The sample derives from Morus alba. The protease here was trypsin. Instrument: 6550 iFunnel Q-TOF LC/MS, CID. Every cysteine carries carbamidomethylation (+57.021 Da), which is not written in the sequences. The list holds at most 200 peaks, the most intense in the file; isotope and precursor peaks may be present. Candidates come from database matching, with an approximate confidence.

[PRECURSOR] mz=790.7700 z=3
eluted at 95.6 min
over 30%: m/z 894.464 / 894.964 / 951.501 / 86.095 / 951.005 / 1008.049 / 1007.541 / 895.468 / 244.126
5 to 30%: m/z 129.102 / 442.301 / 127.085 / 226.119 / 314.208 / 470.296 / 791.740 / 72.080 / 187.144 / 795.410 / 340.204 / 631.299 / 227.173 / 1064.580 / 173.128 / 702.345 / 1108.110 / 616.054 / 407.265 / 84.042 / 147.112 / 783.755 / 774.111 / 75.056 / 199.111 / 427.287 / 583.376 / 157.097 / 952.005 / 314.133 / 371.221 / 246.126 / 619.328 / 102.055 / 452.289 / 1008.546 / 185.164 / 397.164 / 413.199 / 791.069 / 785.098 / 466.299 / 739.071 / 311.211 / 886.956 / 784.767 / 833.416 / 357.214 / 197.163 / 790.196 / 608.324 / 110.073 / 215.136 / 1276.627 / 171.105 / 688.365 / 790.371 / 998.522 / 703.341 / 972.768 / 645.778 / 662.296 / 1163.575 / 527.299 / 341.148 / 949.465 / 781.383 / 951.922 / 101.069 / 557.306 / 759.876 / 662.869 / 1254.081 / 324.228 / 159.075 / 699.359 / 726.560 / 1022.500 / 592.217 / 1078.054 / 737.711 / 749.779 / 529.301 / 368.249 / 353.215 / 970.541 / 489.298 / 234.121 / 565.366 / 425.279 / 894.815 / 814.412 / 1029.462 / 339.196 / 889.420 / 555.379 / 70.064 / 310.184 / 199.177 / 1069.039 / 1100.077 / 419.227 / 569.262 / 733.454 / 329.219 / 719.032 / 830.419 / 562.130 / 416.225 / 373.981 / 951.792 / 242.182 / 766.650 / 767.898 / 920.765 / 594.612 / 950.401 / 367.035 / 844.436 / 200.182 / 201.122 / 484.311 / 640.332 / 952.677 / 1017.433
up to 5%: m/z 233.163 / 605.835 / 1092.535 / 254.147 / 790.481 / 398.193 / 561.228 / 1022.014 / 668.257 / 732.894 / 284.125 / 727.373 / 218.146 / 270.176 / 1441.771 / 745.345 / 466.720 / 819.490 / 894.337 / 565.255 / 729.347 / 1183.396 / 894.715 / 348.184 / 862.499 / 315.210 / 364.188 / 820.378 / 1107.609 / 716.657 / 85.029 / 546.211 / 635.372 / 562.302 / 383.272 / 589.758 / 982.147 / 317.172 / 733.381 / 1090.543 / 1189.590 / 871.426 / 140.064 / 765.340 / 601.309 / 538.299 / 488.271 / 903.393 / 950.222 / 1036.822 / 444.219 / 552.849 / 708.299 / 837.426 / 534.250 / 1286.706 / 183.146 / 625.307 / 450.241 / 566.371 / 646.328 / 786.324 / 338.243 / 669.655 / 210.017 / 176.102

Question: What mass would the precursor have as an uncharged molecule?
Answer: (m/z − 1.00728) × 3 = 2369.288 Da.

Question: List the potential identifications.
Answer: GVSILLPTDVVIADKFAPDANSK
Posterior probability: 0.99

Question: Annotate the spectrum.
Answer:
- y17^2+, 894.46
- y17^2+ 13C, 894.96
- y18^2+ 13C, 951.50
- L/I immonium, 86.10
- y18^2+, 951.01
- y19^2+ 13C, 1008.05
- y19^2+, 1007.54
- y17^2+ 13C2, 895.47
- b3, 244.13
- a2, 129.10
- a5, 442.30
- b3-18, 226.12
- int. SIL, 314.21
- b5, 470.30
- V immonium, 72.08
- y15^2+, 795.41
- y6, 631.30
- int. SI-28, 173.13
- y7, 702.35
- y1, 147.11
- b6, 583.38
- b2, 157.10
- y18^2+ 13C2, 952.01
- int. PTD, 314.13
- b5-18, 452.29
- y19^2+ 13C2, 1008.55
- b4, 357.21
- y13^2+, 688.37
- y19-18^2+, 998.52
- y11, 1163.58
- int. LLP, 324.23
- b6-18, 565.37
- int. LLPT, 425.28
- b4-18, 339.20
- P immonium, 70.06
- y4, 419.23
- a4, 329.22
- int. SI, 201.12
- y10, 1092.54
- int. APD, 284.13
- y3, 348.18
- int. SIL 13C, 315.21
- y21^2+, 1107.61
- y16-17^2+, 837.43
- y5, 534.25
- b6-18 13C, 566.37

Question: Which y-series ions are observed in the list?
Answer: y1, y3, y4, y5, y6, y7, y10, y11, y13, y15, y17, y18, y19 and y21.

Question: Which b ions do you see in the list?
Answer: b2, b3, b4, b5 and b6.

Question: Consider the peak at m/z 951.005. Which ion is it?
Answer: m/z 951.005 is identified as y18^2+, representing the last 18 residues (LPTDVVIADKFAPDANSK), charge 2+.